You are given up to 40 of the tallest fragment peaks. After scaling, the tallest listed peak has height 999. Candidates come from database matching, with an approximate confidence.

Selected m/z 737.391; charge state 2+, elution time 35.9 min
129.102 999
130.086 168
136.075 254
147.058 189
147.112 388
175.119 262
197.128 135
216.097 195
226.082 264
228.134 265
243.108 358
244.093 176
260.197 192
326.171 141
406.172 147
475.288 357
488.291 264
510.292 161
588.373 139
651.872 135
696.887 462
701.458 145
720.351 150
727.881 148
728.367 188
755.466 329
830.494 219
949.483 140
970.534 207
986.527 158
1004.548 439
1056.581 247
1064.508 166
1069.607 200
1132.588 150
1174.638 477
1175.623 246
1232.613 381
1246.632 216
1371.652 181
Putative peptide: LNNQC[Propionamide]ELLSQLK [highly likely, 90%]
Modified residues: propionamide on C5
Formula: C62H108N18O21S
Intensity explained: 38%
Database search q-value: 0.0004
Taxon: Homo sapiens
Ion assignments:
129.102 999 y1-H2O
130.086 168 y1-NH3
136.075 254 unknown
147.058 189 unknown
147.112 388 y1
175.119 262 unknown
197.128 135 unknown
216.097 195 unknown
226.082 264 unknown
228.134 265 b2
243.108 358 unknown
244.093 176 unknown
260.197 192 y2
326.171 141 unknown
406.172 147 unknown
475.288 357 y4
488.291 264 unknown
510.292 161 unknown
588.373 139 y5
651.872 135 unknown
696.887 462 unknown
701.458 145 y6
720.351 150 unknown
727.881 148 unknown
728.367 188 unknown
755.466 329 unknown
830.494 219 y7
949.483 140 unknown
970.534 207 unknown
986.527 158 y8-H2O
1004.548 439 y8
1056.581 247 unknown
1064.508 166 unknown
1069.607 200 unknown
1132.588 150 y9
1174.638 477 unknown
1175.623 246 unknown
1232.613 381 unknown
1246.632 216 y10
1371.652 181 unknown

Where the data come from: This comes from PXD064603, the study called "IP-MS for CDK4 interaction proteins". The sample comes from Homo sapiens. Flag immunoprecipitation-mass spectrometry was used to find proteins that interact with CDK4, seeking deubiquitinases that control CDK4 stability. HEK-293T cells were transfected with Flag-tagged CDK4 or an empty Flag vector and the anti-Flag pull-downs were compared. Proteins were proteolysed with trypsin. Fragmentation by HCD; spectra measured on Orbitrap Fusion Lumos.